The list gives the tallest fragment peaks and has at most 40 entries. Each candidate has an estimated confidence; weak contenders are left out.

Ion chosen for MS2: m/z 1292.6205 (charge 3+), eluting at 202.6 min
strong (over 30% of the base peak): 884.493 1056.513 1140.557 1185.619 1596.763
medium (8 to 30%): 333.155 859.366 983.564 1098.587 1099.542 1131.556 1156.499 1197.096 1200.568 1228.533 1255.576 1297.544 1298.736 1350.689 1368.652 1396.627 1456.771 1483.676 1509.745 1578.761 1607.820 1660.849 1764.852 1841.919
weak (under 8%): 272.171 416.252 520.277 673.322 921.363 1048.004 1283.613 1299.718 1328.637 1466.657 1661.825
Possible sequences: {"PDDLTTTDPAEVLDLPAPNEGEEGTLSDVPAANTAIAR": "very likely, 90%"}
Molecular formula: C164H263N43O65
Precursor error: -5.1 ppm
Share of listed intensity explained: 68%
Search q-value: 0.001
Peaks accounted for:
859.366 b8
884.493 y9
983.564 y10
1048.004 y21-17^2
1056.513 y21^2
1098.587 y11
1131.556 y23-18^2
1140.557 y23^2
1156.499 b11
1185.619 y12
1197.096 y24^2
1255.576 b12
1368.652 b13
1456.771 y15
1483.676 b14
1578.761 b15-18
1596.763 b15
1764.852 b17

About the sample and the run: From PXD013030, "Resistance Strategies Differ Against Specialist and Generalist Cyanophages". Recorded for this sample: organism: Synechococcus; treatment: uninfected. Digestion was done with trypsin. The measurements used Q Exactive as the mass spectrometer and HCD for fragmentation.